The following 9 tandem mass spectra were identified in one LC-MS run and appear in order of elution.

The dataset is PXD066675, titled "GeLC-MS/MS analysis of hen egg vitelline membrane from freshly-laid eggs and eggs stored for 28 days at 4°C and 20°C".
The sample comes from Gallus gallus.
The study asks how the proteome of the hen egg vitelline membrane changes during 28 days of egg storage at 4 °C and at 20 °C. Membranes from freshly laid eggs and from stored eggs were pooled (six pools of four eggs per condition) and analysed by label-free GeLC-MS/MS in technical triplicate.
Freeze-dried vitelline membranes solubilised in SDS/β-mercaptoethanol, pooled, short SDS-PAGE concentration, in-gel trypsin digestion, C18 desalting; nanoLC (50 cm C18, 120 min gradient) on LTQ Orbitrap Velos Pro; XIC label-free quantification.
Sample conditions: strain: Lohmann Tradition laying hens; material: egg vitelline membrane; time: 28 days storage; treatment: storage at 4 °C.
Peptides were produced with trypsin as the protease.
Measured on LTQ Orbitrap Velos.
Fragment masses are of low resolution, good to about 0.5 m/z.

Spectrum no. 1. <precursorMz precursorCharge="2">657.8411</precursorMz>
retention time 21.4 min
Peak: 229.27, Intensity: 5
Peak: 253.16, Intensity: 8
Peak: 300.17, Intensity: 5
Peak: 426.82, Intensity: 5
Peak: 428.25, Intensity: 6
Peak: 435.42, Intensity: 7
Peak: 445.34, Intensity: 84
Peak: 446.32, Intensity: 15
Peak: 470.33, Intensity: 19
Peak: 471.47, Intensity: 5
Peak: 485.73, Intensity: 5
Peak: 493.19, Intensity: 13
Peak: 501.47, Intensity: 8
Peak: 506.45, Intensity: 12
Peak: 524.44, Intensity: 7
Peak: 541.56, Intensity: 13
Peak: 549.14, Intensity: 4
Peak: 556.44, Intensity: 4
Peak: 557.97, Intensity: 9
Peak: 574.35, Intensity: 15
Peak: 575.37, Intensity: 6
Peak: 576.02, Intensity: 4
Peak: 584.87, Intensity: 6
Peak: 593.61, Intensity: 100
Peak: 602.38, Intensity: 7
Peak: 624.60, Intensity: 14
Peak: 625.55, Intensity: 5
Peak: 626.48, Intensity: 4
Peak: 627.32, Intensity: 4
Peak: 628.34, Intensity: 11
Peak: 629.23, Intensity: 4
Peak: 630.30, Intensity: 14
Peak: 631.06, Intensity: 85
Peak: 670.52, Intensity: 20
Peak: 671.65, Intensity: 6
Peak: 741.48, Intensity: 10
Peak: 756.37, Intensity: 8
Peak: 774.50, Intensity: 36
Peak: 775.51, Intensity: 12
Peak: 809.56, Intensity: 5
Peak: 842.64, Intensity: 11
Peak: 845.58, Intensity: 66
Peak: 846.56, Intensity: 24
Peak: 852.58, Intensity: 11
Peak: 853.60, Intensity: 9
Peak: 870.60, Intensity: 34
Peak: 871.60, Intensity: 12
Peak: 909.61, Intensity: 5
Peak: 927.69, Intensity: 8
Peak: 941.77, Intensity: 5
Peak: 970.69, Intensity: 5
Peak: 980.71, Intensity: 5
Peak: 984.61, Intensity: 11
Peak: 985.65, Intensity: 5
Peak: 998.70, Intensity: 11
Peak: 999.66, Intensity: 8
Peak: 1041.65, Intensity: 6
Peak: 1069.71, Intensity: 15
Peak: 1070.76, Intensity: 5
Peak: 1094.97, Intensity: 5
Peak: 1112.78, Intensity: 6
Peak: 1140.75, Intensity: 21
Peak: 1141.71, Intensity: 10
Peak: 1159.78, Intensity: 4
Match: EALRAEAEGAAAR
P(correct): 0.99
Elemental formula: C53H91N19O20
Calculated monoisotopic mass: 1313.6688 Da
Taxon: Gallus gallus
Neutral mass: 1313.668 Da
Peak annotations: 229.27 = y2-NH3+, 445.34 = y5+, 446.32 = y5+ isotope, 470.33 = b4+, 471.47 = b4+ isotope, 501.47 = y10++, 524.44 = b5-NH3+, 541.56 = b5+, 556.44 = y6-H2O+, 557.97 = y11++, 574.35 = y6+, 575.37 = y6+ isotope, 593.61 = y12++, 670.52 = b6+, 671.65 = b6+ isotope, 741.48 = b7+, 774.50 = y8+, 775.51 = y8+ isotope, 845.58 = y9+, 846.56 = y9+ isotope, 852.58 = b8-H2O+, 870.60 = b8+, 871.60 = b8+ isotope, 909.61 = b9-H2O+, 927.69 = b9+, 970.69 = a10+, 980.71 = b10-H2O+, 984.61 = y10-NH3+, 985.65 = y10-NH3+ isotope, 998.70 = b10+, 999.66 = b10+ isotope, 1041.65 = a11+, 1069.71 = b11+, 1070.76 = b11+ isotope, 1112.78 = a12+, 1140.75 = b12+, 1141.71 = b12+ isotope

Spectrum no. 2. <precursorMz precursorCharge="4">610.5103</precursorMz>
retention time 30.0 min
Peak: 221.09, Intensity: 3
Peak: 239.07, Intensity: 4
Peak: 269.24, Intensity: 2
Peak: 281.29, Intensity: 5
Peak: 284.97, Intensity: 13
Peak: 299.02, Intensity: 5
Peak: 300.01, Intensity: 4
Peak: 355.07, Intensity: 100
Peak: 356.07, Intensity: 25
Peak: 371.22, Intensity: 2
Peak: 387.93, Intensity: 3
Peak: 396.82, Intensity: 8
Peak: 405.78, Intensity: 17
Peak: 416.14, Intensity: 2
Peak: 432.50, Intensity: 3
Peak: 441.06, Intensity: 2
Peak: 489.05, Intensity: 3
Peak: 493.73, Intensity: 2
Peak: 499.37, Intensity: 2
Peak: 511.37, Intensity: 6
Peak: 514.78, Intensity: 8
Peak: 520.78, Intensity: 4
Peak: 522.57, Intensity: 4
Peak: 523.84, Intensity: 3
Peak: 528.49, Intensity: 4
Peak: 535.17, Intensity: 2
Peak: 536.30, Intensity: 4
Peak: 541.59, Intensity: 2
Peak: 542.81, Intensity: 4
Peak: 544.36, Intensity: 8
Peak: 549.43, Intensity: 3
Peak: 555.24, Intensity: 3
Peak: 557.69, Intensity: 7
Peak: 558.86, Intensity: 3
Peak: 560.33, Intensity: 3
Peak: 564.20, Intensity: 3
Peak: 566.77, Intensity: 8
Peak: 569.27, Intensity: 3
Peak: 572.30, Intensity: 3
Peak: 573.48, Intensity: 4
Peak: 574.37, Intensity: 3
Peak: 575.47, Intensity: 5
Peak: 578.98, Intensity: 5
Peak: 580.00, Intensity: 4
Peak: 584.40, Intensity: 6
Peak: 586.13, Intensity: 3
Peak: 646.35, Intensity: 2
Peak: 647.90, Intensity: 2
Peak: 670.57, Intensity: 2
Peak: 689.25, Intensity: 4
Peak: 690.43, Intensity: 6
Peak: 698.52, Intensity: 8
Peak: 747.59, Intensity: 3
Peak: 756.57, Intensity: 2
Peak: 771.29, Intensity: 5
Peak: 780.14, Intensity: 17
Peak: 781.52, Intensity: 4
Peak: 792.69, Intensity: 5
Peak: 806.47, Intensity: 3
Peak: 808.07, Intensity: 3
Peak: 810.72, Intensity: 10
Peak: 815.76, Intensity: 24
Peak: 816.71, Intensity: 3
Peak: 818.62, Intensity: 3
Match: KEC(+57.02)HC(+57.02)TYEGETYAPGTSFSSK
P(correct): 0.90
Elemental formula: C103H151N27O38S2
Calculated monoisotopic mass: 2438.0155 Da
Taxon: Gallus gallus
Neutral mass: 2438.012 Da
Peak annotations: 405.78 = y8++, 698.52 = b11++, 780.14 = b12++, 815.76 = b13++

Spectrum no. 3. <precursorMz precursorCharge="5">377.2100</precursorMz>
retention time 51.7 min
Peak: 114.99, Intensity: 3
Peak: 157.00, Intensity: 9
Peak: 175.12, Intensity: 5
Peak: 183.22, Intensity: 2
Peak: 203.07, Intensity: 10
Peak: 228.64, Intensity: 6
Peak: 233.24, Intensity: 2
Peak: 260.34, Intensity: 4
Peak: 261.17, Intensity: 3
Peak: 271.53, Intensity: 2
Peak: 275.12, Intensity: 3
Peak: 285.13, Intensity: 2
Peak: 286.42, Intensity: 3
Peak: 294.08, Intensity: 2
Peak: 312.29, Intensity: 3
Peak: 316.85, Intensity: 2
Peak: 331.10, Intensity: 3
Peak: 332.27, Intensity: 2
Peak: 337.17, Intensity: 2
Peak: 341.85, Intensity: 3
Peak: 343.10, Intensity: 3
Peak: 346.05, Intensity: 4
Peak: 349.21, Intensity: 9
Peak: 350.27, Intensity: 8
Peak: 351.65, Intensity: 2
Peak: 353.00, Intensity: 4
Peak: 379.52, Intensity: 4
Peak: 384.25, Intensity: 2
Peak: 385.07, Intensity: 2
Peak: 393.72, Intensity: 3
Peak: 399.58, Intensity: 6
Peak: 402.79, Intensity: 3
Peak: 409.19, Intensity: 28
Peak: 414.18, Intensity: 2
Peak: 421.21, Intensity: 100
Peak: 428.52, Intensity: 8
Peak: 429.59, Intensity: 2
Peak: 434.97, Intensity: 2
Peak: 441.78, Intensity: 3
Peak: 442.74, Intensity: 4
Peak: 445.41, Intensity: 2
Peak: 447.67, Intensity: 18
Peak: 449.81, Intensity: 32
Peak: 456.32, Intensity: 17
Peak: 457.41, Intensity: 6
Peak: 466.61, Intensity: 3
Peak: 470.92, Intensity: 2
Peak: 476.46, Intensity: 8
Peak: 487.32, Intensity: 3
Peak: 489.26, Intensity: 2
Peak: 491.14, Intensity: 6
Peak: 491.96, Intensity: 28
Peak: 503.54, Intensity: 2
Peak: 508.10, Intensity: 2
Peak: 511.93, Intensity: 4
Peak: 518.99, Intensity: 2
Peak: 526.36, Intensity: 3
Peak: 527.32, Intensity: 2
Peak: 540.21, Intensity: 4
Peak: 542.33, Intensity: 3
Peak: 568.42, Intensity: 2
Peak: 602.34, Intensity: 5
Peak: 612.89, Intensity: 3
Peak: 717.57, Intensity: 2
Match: SDFHLFGPPGKKDPVLK
P(correct): 0.99
Elemental formula: C89H136N22O23
Calculated monoisotopic mass: 1881.0149 Da
Neutral mass: 1881.014 Da
Peak annotations: 175.12 = a2+, 203.07 = b2+, 260.34 = y2+, 456.32 = y4+, 457.41 = y4+ isotope, 487.32 = b4+

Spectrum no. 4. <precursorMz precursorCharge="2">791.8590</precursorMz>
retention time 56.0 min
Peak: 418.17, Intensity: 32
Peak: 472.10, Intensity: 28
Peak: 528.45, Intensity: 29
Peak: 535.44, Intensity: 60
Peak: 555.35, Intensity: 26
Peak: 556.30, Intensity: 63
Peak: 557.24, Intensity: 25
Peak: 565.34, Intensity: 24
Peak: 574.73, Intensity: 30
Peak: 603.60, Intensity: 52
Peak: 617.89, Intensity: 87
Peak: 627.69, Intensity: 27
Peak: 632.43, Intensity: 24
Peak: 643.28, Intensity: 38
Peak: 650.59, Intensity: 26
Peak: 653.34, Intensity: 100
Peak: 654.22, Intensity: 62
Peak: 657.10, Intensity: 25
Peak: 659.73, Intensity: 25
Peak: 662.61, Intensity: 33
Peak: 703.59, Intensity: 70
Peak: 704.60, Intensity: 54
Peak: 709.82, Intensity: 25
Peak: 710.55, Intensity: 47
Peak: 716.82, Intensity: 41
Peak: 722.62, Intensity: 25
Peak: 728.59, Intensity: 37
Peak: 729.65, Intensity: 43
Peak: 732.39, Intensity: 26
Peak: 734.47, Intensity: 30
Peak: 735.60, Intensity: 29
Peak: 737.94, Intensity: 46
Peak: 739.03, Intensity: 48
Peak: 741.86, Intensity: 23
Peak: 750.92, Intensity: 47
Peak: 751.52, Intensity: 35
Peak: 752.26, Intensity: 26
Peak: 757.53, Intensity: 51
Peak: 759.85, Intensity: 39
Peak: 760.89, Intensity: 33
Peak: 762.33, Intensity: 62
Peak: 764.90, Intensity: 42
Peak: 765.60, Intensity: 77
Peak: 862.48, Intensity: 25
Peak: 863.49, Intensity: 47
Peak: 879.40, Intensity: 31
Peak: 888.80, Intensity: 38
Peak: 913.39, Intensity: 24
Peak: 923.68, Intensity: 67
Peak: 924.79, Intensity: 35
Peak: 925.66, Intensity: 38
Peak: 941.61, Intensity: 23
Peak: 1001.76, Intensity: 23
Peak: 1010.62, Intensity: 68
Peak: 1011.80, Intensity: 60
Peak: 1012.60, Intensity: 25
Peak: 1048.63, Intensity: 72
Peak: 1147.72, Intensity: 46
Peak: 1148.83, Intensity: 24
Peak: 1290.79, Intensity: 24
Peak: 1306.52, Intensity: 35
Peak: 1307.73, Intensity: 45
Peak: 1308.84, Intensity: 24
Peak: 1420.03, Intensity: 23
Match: (-17.03)-QFC(+57.02)HSGYANGFALK
P(correct): 0.90
Elemental formula: C72H99N19O20S
Calculated monoisotopic mass: 1581.7034 Da
Taxon: Gallus gallus
Neutral mass: 1581.703 Da
Peak annotations: 528.45 = a4+, 535.44 = y5+, 556.30 = b4+, 557.24 = b4+ isotope, 632.43 = y6-NH3+, 643.28 = b5+, 863.49 = b7+, 1048.63 = b9+

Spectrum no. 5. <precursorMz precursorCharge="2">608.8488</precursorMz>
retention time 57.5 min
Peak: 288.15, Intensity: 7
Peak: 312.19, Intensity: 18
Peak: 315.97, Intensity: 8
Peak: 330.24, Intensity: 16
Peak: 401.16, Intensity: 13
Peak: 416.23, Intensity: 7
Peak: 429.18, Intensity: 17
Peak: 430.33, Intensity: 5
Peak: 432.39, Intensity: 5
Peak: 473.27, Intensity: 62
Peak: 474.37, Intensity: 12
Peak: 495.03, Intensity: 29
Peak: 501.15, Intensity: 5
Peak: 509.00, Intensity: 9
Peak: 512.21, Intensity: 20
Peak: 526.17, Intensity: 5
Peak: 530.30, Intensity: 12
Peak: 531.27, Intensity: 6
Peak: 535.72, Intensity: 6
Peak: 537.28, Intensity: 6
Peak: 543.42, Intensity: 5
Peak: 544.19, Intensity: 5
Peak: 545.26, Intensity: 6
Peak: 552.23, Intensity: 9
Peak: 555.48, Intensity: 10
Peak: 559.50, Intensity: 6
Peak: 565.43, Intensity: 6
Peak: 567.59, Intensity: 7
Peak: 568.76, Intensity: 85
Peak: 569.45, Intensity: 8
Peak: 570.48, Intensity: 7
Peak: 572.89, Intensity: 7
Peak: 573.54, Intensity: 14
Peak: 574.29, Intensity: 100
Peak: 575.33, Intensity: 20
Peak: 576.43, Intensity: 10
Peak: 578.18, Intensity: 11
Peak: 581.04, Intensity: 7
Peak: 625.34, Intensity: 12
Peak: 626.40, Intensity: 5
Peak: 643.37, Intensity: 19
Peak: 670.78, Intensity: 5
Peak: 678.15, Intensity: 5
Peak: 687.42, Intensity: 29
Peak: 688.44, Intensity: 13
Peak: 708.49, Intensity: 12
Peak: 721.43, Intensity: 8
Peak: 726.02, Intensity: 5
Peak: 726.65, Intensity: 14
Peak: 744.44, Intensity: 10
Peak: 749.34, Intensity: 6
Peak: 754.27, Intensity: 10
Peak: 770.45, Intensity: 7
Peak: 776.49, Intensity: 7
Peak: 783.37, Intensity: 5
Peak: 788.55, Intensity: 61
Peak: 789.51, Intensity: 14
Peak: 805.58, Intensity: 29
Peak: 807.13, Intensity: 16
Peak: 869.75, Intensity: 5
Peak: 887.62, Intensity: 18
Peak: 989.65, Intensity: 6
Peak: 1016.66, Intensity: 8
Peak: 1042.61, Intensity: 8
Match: ISEVTLTGQIR
P(correct): 0.99
Elemental formula: C52H93N15O18
Calculated monoisotopic mass: 1215.6823 Da
Taxon: Gallus gallus
Neutral mass: 1215.683 Da
Peak annotations: 288.15 = y2+, 312.19 = b3-H2O+, 330.24 = b3+, 401.16 = a4+, 416.23 = y3+, 429.18 = b4+, 430.33 = b4+ isotope, 473.27 = y4+, 474.37 = y4+ isotope, 509.00 = y9++, 512.21 = b5-H2O+, 530.30 = b5+, 552.23 = y10++, 574.29 = y5+, 575.33 = y5+ isotope, 625.34 = b6-H2O+, 626.40 = b6-H2O+ isotope, 643.37 = b6+, 687.42 = y6+, 688.44 = y6+ isotope, 744.44 = b7+, 770.45 = y7-H2O+, 783.37 = b8-H2O+, 788.55 = y7+, 789.51 = y7+ isotope, 887.62 = y8+, 1016.66 = y9+, 1042.61 = b10+

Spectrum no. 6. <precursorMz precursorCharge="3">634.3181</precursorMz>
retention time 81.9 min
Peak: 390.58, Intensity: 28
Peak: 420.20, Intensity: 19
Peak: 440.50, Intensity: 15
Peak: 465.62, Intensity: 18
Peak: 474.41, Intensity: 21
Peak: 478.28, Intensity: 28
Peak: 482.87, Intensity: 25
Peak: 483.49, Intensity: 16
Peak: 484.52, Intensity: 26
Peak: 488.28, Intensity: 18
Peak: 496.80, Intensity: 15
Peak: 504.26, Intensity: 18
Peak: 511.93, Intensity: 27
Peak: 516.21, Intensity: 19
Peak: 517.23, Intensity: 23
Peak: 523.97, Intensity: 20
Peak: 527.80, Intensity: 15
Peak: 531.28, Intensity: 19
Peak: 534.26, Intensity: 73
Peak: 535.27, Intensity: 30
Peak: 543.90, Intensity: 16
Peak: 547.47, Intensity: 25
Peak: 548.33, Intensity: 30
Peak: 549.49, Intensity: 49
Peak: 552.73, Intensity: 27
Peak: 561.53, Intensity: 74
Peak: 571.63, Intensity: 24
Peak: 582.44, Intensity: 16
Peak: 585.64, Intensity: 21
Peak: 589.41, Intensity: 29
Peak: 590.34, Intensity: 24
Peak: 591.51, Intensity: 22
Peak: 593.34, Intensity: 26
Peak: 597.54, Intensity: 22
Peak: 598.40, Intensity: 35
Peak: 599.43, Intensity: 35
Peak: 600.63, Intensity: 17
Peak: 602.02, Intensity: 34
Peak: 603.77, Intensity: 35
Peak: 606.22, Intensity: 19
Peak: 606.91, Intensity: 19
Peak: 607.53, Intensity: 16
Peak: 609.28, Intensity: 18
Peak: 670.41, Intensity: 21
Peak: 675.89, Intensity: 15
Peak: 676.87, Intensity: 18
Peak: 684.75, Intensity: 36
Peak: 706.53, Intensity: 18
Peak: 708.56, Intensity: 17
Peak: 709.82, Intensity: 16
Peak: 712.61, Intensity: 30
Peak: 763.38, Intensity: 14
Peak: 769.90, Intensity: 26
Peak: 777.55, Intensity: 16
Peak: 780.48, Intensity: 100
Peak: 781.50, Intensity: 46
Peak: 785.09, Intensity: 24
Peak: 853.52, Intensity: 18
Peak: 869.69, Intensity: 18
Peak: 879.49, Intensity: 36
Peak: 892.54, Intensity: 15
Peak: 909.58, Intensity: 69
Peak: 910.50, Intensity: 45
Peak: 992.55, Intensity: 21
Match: SKYVASNELEFVNSWK
P(correct): 0.99
Elemental formula: C87H129N21O27
Calculated monoisotopic mass: 1899.9367 Da
Neutral mass: 1899.932 Da
Peak annotations: 420.20 = y3+, 440.50 = b8++, 478.28 = b4+, 496.80 = b9++, 511.93 = y8++, 534.26 = y4+, 535.27 = y4+ isotope, 549.49 = b5+, 561.53 = b10++, 676.87 = y11++, 684.75 = b12++, 712.61 = y12++, 780.48 = y6+, 781.50 = y6+ isotope, 785.09 = b14++, 879.49 = b8+, 909.58 = y7+, 910.50 = y7+ isotope, 992.55 = b9+

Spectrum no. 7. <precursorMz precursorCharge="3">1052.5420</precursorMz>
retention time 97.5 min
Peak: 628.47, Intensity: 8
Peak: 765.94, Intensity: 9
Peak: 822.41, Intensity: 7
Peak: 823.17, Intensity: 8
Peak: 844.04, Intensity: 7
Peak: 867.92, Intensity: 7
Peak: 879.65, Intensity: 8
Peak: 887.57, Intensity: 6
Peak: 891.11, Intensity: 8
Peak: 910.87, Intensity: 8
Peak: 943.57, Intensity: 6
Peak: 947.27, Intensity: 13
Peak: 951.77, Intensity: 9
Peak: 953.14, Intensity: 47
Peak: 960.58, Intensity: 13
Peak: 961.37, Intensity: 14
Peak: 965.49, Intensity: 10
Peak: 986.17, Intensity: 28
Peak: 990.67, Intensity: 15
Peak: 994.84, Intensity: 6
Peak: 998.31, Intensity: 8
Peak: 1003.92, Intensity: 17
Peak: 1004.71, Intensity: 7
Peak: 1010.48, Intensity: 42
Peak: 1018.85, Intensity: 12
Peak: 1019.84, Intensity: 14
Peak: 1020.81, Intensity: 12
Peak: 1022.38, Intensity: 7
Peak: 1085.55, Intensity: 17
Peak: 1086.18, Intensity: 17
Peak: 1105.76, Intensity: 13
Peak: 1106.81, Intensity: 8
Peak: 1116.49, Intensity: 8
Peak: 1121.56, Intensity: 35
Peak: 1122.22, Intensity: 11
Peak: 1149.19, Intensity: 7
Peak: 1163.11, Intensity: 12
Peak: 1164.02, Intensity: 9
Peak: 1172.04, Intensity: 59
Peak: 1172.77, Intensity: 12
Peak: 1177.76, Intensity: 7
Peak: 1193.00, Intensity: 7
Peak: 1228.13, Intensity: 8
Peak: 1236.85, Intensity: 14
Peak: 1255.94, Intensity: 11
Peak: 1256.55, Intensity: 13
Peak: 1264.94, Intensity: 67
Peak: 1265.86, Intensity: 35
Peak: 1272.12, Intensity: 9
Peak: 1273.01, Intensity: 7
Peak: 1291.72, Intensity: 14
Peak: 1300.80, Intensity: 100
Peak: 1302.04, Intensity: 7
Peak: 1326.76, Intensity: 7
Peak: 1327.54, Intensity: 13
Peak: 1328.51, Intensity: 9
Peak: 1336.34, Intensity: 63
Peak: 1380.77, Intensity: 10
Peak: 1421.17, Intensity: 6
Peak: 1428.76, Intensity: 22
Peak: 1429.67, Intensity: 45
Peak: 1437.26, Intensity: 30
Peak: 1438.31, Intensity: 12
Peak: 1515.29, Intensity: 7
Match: EAVWAAWTALHYINSHEASPSRPLALHK
P(correct): 0.90
Elemental formula: C145H215N41O39
Calculated monoisotopic mass: 3154.6101 Da
Neutral mass: 3154.604 Da
Peak annotations: 628.47 = b6+, 822.41 = y15++, 887.57 = a8+, 951.77 = y17-H2O++, 953.14 = y25+++, 960.58 = y17++, 986.17 = y26+++, 990.67 = b17++, 1018.85 = y9+, 1085.55 = y19++, 1105.76 = y10+, 1106.81 = y10+ isotope, 1121.56 = y20++, 1172.04 = y21++, 1236.85 = b11+, 1255.94 = y22-H2O++, 1264.94 = y22++, 1326.76 = y24-H2O++, 1428.76 = y25++

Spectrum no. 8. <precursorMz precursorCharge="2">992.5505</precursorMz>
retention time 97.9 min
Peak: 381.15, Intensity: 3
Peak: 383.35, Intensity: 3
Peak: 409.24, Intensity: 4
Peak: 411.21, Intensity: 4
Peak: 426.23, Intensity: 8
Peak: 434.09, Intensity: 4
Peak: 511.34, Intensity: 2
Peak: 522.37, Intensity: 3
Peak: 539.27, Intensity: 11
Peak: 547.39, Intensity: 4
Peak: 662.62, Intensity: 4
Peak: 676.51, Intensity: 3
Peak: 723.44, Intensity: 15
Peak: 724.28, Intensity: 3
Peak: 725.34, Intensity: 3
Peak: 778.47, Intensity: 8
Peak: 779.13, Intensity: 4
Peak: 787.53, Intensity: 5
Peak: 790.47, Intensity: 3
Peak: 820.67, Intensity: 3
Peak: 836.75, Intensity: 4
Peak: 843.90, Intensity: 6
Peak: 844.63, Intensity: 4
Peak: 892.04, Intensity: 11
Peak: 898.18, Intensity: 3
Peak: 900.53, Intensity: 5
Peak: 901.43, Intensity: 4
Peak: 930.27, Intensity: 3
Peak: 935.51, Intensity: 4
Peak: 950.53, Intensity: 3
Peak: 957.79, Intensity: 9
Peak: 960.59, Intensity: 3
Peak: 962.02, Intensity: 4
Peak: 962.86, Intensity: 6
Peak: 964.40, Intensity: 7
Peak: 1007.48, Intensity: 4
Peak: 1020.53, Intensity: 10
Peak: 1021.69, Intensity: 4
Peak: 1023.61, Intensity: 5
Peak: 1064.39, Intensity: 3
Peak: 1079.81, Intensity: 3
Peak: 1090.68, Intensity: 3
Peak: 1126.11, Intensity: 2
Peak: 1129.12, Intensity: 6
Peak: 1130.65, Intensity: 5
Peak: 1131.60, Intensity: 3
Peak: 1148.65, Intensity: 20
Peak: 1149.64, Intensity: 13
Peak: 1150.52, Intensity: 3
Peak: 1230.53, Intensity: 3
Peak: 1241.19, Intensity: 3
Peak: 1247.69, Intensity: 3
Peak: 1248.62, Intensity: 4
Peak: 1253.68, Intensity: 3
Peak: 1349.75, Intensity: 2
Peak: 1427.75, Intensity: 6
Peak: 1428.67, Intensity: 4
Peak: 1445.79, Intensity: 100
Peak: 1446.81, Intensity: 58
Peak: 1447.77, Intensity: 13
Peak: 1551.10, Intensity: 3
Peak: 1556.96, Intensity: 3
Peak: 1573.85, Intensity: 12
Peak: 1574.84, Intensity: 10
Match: LAIIQPTVQETNEISSLK
P(correct): 0.99
Elemental formula: C87H150N22O30
Calculated monoisotopic mass: 1983.0888 Da
Neutral mass: 1983.086 Da
Peak annotations: 383.35 = a4+, 411.21 = b4+, 511.34 = a5+, 522.37 = b5-NH3+, 539.27 = b5+, 547.39 = y5+, 676.51 = y6+, 723.44 = y13++, 778.47 = y14-H2O++, 787.53 = y14++, 790.47 = y7+, 900.53 = y16++, 1020.53 = y9+, 1021.69 = y9+ isotope, 1130.65 = y10-H2O+, 1148.65 = y10+, 1149.64 = y10+ isotope, 1247.69 = y11+, 1427.75 = y13-H2O+, 1445.79 = y13+, 1446.81 = y13+ isotope, 1573.85 = y14+, 1574.84 = y14+ isotope

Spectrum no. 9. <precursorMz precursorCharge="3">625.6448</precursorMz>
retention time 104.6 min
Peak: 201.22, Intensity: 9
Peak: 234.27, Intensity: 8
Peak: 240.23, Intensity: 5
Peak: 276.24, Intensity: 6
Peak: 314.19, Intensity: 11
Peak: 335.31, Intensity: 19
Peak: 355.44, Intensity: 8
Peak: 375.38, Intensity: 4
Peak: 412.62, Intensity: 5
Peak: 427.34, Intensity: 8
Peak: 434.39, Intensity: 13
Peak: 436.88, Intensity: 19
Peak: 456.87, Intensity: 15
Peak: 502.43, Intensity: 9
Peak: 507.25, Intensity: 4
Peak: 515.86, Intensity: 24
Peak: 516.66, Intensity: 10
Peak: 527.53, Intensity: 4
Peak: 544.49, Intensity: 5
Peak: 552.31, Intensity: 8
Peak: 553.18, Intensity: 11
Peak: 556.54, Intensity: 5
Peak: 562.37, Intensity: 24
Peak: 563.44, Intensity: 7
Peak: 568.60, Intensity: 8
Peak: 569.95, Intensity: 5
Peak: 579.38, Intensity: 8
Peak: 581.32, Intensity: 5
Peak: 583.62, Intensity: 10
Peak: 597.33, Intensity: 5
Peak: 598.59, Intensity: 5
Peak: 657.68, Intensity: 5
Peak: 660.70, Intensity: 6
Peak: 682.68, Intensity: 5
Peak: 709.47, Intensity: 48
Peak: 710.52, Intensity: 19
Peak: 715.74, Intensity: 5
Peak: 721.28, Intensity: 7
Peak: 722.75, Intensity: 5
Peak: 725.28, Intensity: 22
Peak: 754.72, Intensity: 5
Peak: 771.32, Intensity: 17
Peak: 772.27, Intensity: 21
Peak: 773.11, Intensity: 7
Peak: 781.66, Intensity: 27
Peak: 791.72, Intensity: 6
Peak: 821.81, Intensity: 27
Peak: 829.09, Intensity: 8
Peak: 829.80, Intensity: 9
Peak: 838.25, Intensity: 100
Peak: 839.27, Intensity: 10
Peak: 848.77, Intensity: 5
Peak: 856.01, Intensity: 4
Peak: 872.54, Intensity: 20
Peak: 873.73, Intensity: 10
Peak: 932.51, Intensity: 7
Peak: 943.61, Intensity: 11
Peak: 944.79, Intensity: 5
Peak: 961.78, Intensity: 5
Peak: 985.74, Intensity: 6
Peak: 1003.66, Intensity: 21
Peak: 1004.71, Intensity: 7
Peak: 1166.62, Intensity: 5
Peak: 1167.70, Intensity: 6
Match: SILIEDTC(+57.02)AYFQVTSK
P(correct): 0.99
Elemental formula: C83H131N19O28S
Calculated monoisotopic mass: 1873.9132 Da
Neutral mass: 1873.913 Da
Peak annotations: 201.22 = b2+, 234.27 = y2+, 314.19 = b3+, 335.31 = y3+, 355.44 = y6++, 427.34 = b4+, 434.39 = y4+, 436.88 = y7++, 502.43 = b9++, 544.49 = y5-H2O+, 552.31 = y9++, 556.54 = b5+, 562.37 = y5+, 563.44 = y5+ isotope, 709.47 = y6+, 710.52 = y6+ isotope, 725.28 = y12++, 771.32 = b13++, 781.66 = y13++, 821.81 = b14++, 829.09 = y14-H2O++, 838.25 = y14++, 856.01 = b15-H2O++, 872.54 = y7+, 873.73 = y7+ isotope, 932.51 = b8+, 943.61 = y8+, 944.79 = y8+ isotope, 1003.66 = b9+, 1004.71 = b9+ isotope, 1166.62 = b10+